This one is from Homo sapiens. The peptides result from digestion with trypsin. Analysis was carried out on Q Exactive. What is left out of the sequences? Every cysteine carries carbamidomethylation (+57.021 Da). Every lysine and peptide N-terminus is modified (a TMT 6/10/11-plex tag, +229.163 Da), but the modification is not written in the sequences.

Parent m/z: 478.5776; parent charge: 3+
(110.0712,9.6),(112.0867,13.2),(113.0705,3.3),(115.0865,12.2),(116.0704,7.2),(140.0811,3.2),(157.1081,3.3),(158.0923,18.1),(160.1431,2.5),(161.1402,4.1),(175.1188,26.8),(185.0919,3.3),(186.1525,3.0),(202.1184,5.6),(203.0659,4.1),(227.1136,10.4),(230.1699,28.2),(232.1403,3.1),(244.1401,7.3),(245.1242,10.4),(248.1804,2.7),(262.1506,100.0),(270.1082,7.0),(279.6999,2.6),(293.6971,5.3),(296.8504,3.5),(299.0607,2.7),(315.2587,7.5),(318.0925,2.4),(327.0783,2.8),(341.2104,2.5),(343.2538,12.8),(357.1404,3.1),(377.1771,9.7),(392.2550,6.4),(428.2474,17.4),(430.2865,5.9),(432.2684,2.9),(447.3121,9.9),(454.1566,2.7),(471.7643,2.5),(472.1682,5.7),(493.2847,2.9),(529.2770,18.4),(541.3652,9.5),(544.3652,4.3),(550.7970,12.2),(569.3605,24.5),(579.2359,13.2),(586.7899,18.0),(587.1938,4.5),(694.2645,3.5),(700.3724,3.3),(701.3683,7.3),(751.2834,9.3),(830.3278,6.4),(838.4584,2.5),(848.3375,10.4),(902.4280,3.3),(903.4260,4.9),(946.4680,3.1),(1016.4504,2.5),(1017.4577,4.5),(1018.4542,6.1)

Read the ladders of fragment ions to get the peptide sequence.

The precursor has m/z 478.5776 and charge 3+, which gives a neutral mass of 1432.711 Da.

y series, reading in from the C-terminus, initial value water plus a proton (19.018):
y1 175.1188: +156.1010 = R
y2 262.1506: +87.0318 = S
y3 377.1771: +115.0265 = D
y5 579.2359: +202.0588 = perhaps A + M, or D + S (order unknown)
y6 694.2645: +115.0286 = D
y7 751.2834: +57.0189 = G
y8 848.3375: +97.0541 = P
From: last y ion; to: whole peptide (MH+); difference: 585.38 = a gap that this step does not resolve

Here is the b series, read from the N-terminus and starting from a proton (1.007):
b1 343.2538: +342.2465 = L/I with the terminal +229.16
b2 430.2865: +87.0327 = S

Given the precursor mass, the b ion at 430.2865 and the y ion at 848.3375 break bonds that are 156.10 apart: R

Reading, N- to C-terminus: LSRPGD[202.0588]DSR (unresolved stretches are given as masses). L is written for L/I.

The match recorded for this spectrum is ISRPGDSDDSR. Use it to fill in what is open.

SD accounts for the 202.0588 gap (calc. 202.059).
The whole peptide comes to 1432.711 Da, against 1432.711 measured.

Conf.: near certain, 99%
Annotation: 175.12 [y1]; 262.15 [y2]; 377.18 [y3]; 579.24 [y5]; 694.26 [y6]; 751.28 [y7]; 848.34 [y8]; 343.25 [b1]; 430.29 [b2]; 293.70 [b3^2]; 428.25 [b6^2]; 471.76 [b7^2]; 529.28 [b8^2]; 586.79 [b9^2]; 157.11 [y1-H2O]; 158.09 [y1-NH3]; 244.14 [y2-H2O]; 245.12 [y2-NH3]; 830.33 [y8-H2O]; 569.36 [b3-NH3]; 838.46 [b6-NH3]; 315.26 [a1]; 203.07 [DS internal]; 270.11 [PGD internal]; 318.09 [DSD internal]; 357.14 [PGDS internal]; 472.17 [PGDSD internal]; 587.19 [PGDSDD internal]; 112.09 [imm(R-NH3)]; 230.17 [cleaved tag]